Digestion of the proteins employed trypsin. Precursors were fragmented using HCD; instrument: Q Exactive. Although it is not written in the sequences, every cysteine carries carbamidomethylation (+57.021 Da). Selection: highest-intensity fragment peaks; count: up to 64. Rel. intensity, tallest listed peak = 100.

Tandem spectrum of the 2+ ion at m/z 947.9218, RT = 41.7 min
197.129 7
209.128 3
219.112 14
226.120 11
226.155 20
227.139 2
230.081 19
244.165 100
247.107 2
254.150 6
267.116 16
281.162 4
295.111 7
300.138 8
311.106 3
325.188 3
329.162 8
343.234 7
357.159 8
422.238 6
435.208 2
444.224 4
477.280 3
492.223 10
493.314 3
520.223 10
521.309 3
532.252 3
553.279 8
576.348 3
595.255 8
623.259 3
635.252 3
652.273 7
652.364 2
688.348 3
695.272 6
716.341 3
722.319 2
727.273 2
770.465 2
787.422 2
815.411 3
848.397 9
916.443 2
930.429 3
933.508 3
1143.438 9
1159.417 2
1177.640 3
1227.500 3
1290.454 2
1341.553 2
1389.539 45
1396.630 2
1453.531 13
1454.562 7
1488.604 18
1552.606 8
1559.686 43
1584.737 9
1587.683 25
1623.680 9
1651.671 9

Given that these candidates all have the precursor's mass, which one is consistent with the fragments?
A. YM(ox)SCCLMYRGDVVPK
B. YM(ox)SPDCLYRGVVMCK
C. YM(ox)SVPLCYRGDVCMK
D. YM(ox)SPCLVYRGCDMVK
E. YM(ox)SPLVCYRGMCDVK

Answer: A, YM(ox)SCCLMYRGDVVPK.

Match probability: 98%
Fragment matches: 244.165 (y2); 343.234 (y3); 933.508 (y8); 1177.640 (y10); 1584.737 (y13); 311.106 (b2); 1453.531 (b11); 727.273 (b11^2); 1552.606 (b12); 1651.671 (b13); 226.155 (y2-H2O); 227.139 (y2-NH3); 247.107 (b2-CH4SO); 1389.539 (b11-CH4SO); 1488.604 (b12-CH4SO); 1587.683 (b13-CH4SO); 1623.680 (a13); 492.223 (int YRGD)